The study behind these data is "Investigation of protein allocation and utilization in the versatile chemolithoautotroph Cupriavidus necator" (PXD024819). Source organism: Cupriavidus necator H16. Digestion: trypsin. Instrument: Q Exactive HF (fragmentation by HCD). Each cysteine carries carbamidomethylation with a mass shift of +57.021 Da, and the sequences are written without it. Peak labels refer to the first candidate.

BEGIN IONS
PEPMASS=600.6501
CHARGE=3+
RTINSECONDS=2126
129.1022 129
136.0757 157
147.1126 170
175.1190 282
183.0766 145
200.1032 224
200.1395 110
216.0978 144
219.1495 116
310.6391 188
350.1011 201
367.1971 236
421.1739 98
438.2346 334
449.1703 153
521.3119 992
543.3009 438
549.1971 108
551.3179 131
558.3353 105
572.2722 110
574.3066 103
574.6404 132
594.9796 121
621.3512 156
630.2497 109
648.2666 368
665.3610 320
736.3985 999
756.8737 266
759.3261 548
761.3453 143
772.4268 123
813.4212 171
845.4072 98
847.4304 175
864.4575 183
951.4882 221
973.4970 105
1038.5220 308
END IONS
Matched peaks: 175.1190: y(1)+; 558.3353: y(5)+; 772.4268: y(7)+; 521.3119: y(9)++; 621.3512: y(11)++; 736.3985: y(13)++; 543.3009: y(14)+++; 759.3261: b(7)+; 572.2722: b(10)++; 756.8737: b(14)++; 813.4212: b(15)++; 594.9796: parent-NH3+++; 200.1032: internal-AQ
Leading candidate: GDRTEAELRDVAAQLR
Estimated confidence: 0.99
Other candidates: -
PTMs: none
Molecular formula: C73H126N26O27
Monoisotopic mass: 1798.9286 Da
Precursor error: -0.1 ppm
Explained intensity: 49%
Taxon: Cupriavidus necator
Measured neutral mass: 1798.928 Da
Stretches of unproven order: G1-D2, T4-E5, A6-E7, L8-R9, A12-Q14